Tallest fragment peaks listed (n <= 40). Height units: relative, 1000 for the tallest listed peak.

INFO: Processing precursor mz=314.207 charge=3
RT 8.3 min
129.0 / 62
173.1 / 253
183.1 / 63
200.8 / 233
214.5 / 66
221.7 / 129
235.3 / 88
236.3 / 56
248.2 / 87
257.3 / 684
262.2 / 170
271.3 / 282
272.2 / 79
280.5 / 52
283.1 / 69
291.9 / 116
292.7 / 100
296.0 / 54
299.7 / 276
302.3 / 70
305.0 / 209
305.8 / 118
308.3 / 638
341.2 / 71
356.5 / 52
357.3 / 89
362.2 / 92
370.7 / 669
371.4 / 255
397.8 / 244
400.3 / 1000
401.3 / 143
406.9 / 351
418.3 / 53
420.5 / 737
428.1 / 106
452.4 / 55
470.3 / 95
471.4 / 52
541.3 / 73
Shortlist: {"TVRIAPRK": 0.99}
Formula: C41H77N15O10
Calculated monoisotopic mass: 939.5978 Da
Matched intensity: 58%
Bonds covered: 6 of 7
Protein's organism: Bacillus subtilis
Residues whose order the peaks leave open: P6-R7
Interpreted peaks:
129.0,y1-H2O
173.1,a2
183.1,b2-H2O
262.2,b5-H2O 2+
271.3,b5 2+
292.7,y5 2+
308.3,prec-H2O 3+
357.3,b3
370.7,y6 2+
397.8,b7 2+
400.3,y3
401.3,y3 isotope
420.5,y7 2+
452.4,b4-H2O
470.3,b4
541.3,b5

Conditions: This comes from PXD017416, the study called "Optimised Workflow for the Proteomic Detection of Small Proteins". This one is from Bacillus subtilis subsp. subtilis str. 168. Conditions of this sample: strain: 168 trp+; material: cells; extract: Lys-C digest; method: LTQ Orbitrap Elite, CID. Fragmentation technique: CID. Fragment m/z values are accurate only to about 0.5.